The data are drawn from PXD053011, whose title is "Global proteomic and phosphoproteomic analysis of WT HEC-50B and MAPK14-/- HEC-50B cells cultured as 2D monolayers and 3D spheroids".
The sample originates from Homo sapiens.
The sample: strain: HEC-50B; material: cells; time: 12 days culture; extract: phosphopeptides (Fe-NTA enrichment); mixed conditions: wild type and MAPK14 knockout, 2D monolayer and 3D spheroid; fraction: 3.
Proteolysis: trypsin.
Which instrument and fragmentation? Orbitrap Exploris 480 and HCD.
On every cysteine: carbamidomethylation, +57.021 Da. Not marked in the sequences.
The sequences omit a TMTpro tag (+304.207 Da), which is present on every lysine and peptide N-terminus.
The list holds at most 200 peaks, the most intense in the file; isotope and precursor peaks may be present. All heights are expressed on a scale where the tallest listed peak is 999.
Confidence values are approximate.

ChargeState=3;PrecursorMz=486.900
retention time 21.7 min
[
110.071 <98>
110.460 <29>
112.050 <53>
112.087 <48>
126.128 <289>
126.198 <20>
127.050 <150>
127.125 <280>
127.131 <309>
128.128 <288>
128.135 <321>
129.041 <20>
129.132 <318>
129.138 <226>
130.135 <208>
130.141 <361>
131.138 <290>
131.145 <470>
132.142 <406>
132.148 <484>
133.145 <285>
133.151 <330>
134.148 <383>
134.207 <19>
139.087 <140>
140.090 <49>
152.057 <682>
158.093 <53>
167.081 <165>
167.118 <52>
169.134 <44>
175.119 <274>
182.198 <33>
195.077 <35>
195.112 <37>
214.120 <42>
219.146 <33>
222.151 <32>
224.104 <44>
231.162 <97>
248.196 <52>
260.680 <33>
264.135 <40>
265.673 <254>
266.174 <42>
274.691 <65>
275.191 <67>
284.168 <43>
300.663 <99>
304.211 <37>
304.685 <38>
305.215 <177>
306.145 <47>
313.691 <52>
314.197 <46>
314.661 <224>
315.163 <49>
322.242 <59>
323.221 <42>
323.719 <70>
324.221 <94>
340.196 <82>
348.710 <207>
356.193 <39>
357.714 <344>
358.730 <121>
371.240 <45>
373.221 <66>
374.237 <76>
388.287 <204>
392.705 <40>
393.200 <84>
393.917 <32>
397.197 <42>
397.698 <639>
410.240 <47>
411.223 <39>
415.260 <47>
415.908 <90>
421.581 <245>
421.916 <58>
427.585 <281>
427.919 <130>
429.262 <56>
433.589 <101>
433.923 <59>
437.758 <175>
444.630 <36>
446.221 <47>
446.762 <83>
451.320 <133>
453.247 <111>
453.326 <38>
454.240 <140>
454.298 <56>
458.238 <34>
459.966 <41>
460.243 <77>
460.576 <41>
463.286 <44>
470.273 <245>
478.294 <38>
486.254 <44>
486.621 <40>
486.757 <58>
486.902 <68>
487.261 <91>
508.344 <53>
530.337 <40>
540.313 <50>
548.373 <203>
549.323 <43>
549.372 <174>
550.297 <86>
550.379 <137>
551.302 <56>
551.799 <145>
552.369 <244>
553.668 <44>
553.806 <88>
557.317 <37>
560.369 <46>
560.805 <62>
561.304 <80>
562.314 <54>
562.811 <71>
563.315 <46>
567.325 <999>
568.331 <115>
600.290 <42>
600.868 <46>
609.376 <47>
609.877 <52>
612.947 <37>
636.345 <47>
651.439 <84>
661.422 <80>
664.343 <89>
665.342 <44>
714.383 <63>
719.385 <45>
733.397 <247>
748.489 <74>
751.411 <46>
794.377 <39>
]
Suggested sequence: RS(+79.97)PS(+79.97)PPPTR
Probability: 0.99
Modifications: phosphorylation on S2 and phosphorylation on S4
Elemental formula: C50[13C]7H98N16[15N]2O22P2
Cleavages seen: 6 of 8
Protein match: Serine/arginine repetitive matrix protein 1 (SRRM1, Q8IYB3)
Fragment annotation: imm. R-NH3 (112.087), tag reporter (126.128), tag reporter (127.125), tag reporter (127.131), tag reporter (128.128), tag reporter (128.135), tag reporter (129.132), tag reporter (129.138), tag reporter (130.135), tag reporter (130.141), tag reporter (131.138), tag reporter (131.145), tag reporter (132.142), tag reporter (132.148), tag reporter (133.145), tag reporter (133.151), tag reporter (134.148), y1-NH3 (158.093), y1 (175.119), b1^2 (231.162), b2-H3PO4^2 (265.673), b2-H3PO4^2 isotope (266.174), y5^2 (284.168), tag ion (305.215), b2-NH3^2 (306.145), b3-H3PO4^2 (314.197), b2^2 (314.661), b2^2 isotope (315.163), y3-NH3 (356.193), y3 (373.221), b4-H3PO4^2 (397.698), b5-H3PO4^2 (446.221), y4-NH3 (453.247), precursor-H3PO4^3 (454.240), y4 (470.273), precursor^3 (486.902), b2-H3PO4 (530.337), y5-NH3 (550.297), y5-NH3 isotope (551.302), y5 (567.325), y5 isotope (568.331), y6-H3PO4 (636.345), y7-H3PO4 (733.397)